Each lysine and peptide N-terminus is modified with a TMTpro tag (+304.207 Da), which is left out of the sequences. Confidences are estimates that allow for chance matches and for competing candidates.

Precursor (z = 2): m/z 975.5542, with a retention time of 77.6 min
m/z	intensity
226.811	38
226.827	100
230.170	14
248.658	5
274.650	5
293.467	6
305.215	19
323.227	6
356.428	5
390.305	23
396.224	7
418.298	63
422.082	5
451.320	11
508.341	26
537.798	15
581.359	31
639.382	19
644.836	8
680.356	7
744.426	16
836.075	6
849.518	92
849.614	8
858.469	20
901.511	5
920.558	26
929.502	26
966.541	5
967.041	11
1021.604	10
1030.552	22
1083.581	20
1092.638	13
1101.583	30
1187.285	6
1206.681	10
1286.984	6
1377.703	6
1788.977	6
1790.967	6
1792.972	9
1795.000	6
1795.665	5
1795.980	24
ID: IYYNATAPLMGK 0.99
Mods: only the fixed ones; Chemical formula: C78[13C]14H146N16[15N]4O23S; Calculated mass: 1949.0942 Da; Share of listed intensity explained: 62%; Bond coverage: 10 of 11; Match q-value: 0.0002; Precursor neutral mass: 1949.094 Da
Identified fragments:
226.811	38	unknown
226.827	100	unknown
230.170	14	unknown
248.658	5	unknown
274.650	5	unknown
293.467	6	unknown
305.215	19	whole tag
323.227	6	unknown
356.428	5	unknown
390.305	23	a1
396.224	7	unknown
418.298	63	b1
422.082	5	unknown
451.320	11	y1
508.341	26	y2
537.798	15	unknown
581.359	31	b2
639.382	19	y3
644.836	8	unknown
680.356	7	unknown
744.426	16	b3
836.075	6	unknown
849.518	92	y5
849.614	8	unknown
858.469	20	b4
901.511	5	a5
920.558	26	y6
929.502	26	b5
966.541	5	p-H2O++
967.041	11	p-NH3++
1021.604	10	y7
1030.552	22	b6
1083.581	20	b7-H2O
1092.638	13	y8
1101.583	30	b7
1187.285	6	unknown
1206.681	10	y9
1286.984	6	unknown
1377.703	6	unknown
1788.977	6	unknown
1790.967	6	unknown
1792.972	9	unknown
1795.000	6	unknown
1795.665	5	unknown
1795.980	24	unknown

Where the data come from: The proteins had been digested by trypsin. Note that the instrument was Orbitrap Fusion Lumos.